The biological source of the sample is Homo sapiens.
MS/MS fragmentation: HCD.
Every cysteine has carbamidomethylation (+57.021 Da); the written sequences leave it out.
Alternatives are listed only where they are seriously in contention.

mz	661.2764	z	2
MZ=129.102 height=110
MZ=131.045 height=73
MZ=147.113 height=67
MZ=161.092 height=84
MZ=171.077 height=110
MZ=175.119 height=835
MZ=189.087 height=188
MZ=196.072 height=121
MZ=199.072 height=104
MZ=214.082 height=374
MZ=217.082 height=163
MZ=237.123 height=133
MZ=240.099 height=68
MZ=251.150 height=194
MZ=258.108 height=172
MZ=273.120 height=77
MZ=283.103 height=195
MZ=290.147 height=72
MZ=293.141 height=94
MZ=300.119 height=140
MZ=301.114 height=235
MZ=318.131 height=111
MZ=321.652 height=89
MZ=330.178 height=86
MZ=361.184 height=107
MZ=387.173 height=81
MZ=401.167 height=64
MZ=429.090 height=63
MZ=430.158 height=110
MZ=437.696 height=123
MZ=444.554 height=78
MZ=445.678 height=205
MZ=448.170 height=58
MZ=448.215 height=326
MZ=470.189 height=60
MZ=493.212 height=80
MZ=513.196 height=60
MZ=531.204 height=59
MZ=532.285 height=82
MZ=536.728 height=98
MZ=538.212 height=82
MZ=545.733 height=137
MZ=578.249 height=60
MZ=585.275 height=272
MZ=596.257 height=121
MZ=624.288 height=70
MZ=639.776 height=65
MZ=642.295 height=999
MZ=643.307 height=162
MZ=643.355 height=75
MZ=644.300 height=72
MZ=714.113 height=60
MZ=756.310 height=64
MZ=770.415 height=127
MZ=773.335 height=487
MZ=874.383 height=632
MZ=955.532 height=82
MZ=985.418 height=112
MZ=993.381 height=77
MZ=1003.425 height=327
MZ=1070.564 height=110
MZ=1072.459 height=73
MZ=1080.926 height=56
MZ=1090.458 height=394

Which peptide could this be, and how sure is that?
(+43.01)-STSETMGHSADR (99%)

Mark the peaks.
131.045 is b1; 161.092 is int TS-28; 171.077 is int TS-18; 175.119 is y1; 189.087 is int TS; 199.072 is int SE-18; 214.082 is b2-18; 217.082 is int SE; 273.120 is y2-17; 290.147 is y2; 300.119 is int TSE-18; 301.114 is b3-18; 318.131 is int TSE; 321.652 is y6^2+; 361.184 is y3; 387.173 is y7^2+; 430.158 is b4-18; 437.696 is y8^2+; 448.170 is b4; 448.215 is y4; 493.212 is y9-18^2+; 531.204 is b5-18; 536.728 is y10-18^2+; 545.733 is y10^2+; 585.275 is y5; 596.257 is y11^2+; 624.288 is y6-18; 642.295 is y6; 756.310 is y7-17; 773.335 is y7; 874.383 is y8; 985.418 is y9-18; 1003.425 is y9; 1072.459 is y10-18; 1090.458 is y10

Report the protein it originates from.
Trifunctional enzyme subunit beta, mitochondrial (HADHB, P55084), residues 218 to 229.

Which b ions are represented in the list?
b1 and b4.

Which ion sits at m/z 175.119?
m/z 175.119, ion y1, the last residue (R), charge 1+.

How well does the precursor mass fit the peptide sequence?
The expected m/z is 661.2755, making the error +1.4 ppm.